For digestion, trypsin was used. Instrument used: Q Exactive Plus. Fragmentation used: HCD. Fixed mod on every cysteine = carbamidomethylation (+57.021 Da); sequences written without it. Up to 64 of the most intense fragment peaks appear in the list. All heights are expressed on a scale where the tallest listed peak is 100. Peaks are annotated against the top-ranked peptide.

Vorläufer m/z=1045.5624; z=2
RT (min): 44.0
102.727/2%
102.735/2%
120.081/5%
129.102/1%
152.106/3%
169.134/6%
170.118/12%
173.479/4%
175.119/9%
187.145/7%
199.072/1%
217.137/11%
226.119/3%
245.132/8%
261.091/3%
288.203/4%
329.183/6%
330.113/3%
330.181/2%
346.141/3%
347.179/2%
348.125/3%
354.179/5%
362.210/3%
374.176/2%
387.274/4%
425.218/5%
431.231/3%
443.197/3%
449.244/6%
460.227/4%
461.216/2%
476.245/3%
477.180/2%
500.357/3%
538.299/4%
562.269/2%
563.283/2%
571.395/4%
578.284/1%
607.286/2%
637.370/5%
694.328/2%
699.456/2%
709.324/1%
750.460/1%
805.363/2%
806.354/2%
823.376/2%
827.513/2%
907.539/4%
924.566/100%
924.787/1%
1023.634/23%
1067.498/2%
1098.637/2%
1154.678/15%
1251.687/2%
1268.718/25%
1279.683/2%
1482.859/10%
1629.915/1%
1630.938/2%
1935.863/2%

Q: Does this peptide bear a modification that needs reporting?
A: Yes - hydroxyisobutyrylation on K6.

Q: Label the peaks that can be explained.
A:
| m/z | ion |
|---|---|
| 175.119 | y1 +R |
| 288.203 | y2 +I |
| 387.274 | y3 +V |
| 500.357 | y4 +L |
| 571.395 | y5 +A |
| 699.456 | y6 +Q |
| 827.513 | y7 +Q |
| 924.566 | y8 +P |
| 1023.634 | y9 +V |
| 1154.678 | y10 +M |
| 1268.718 | y11 +N |
| 1482.859 | y12 +K[hydroxyisobutyryl] |
| 1629.915 | y13 +F |
| 245.132 | b2 +IM |
| 374.176 | b3 +E |
| 1067.498 | b8 |
| 907.539 | y8-NH3 |
| 1251.687 | y11-NH3 |
| 443.197 | b4-H2O |
| 217.137 | a2 |
| 226.119 | int. PQ |
| 261.091 | int. ME |
| 329.183 | int. K[hydroxyisobutyryl]N |
| 330.113 | int. MES-H2O |
| 348.125 | int. MES |
| 354.179 | int. PQQ |
| 362.210 | int. FK[hydroxyisobutyryl] |
| 425.218 | int. PQQA |
| 431.231 | int. SFK[hydroxyisobutyryl]-H2O |
| 449.244 | int. SFK[hydroxyisobutyryl] |
| 460.227 | int. K[hydroxyisobutyryl]NM |
| 538.299 | int. PQQAL |
| 563.283 | int. SFK[hydroxyisobutyryl]N |
| 578.284 | int. ESFK[hydroxyisobutyryl] |
| 637.370 | int. PQQALV |
| 120.081 | imm. F |

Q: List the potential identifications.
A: IMESFK[hydroxyisobutyryl]NMVPQQALVIR
Certainty: 90%